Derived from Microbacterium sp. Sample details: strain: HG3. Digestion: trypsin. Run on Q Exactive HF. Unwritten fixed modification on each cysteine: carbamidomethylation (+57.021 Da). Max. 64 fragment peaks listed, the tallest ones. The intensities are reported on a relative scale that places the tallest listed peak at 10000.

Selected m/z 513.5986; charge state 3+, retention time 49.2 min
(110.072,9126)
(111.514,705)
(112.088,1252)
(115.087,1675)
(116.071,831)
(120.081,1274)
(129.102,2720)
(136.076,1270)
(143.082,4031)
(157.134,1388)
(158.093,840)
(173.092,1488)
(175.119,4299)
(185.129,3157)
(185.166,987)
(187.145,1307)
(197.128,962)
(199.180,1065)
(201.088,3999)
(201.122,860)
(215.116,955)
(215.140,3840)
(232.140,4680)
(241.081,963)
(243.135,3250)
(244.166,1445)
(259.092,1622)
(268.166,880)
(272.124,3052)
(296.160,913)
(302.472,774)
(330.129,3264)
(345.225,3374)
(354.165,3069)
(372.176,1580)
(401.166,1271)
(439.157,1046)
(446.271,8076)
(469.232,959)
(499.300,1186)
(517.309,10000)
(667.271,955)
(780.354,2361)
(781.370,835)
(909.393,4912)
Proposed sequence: LEVHGEDELATLGR (almost certain)
Modified residues: none
Formula: C65H107N19O24
Theoretical neutral mass: 1537.7736 Da
Precursor error: +0.2 ppm
Share of listed intensity explained: 60%
Bonds covered: 8 of 13
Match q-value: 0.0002
Neutral mass: 1537.774 Da
Residues whose order the peaks leave open: L1-E2, V3-D7
Peak identities:
110.072  H immonium
112.088  R-NH3 immonium
157.134  int LA-CO
158.093  y1-NH3
173.092  int AT
175.119  y1
185.129  int LA
215.116  y2-NH3
215.140  a2
232.140  y2
243.135  b2
345.225  y3
439.157  int HGED
446.271  y4
499.300  y5-H2O
517.309  y5
780.354  b7
909.393  b8